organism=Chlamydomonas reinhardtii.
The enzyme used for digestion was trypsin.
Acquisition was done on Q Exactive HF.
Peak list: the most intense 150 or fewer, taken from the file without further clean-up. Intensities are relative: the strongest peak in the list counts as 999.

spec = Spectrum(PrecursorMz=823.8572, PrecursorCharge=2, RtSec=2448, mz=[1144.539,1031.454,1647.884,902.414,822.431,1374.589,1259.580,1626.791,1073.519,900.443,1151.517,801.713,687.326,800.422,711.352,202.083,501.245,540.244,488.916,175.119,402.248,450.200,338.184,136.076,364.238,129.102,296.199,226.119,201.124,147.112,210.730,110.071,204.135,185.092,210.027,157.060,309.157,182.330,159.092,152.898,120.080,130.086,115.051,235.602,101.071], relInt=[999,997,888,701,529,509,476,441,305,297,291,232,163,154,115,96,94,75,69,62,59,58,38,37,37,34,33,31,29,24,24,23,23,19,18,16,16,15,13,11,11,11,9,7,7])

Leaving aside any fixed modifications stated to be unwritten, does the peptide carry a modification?
No modifications to list.

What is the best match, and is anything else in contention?
SNADDLESQWYYR - firm

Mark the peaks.
* 101.071 = Q immonium
* 136.076 = Y immonium
* 159.092 = W immonium
* 175.119 = y1
* 202.083 = b2
* 338.184 = y2
* 501.245 = y3
* 687.326 = y4
* 902.414 = y6
* 1031.454 = y7
* 1144.539 = y8
* 1259.580 = y9
* 1374.589 = y10

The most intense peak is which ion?
The m/z 1144.539 peak is y8, meaning the last 8 residues (LESQWYYR), charge 1+.

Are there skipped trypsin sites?
Count: 0.

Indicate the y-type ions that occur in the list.
y1, y2, y3, y4, y6, y7, y8, y9 and y10.

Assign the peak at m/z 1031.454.
The annotation at m/z 1031.454 is y7, which stands for the last 7 residues (ESQWYYR), charge 1+.